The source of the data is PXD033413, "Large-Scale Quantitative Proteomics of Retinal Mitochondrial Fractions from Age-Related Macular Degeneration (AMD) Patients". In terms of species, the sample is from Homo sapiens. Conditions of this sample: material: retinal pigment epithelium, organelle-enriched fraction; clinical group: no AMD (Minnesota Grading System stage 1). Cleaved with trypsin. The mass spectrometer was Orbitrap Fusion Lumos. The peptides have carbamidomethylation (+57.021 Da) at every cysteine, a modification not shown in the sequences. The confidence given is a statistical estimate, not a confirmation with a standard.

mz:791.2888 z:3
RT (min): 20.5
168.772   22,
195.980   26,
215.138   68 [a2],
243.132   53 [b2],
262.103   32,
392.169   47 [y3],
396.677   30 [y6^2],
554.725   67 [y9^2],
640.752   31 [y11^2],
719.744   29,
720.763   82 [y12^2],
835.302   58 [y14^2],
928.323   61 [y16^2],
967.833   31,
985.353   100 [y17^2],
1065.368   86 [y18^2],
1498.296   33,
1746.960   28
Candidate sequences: {"LECNGENDCGDNSDERDCGR": "90%"}
Explained intensity: 77%
Source protein: Complement component C6 (C6, P13671)
Residues: 156-175
Observed mass: 2370.845 Da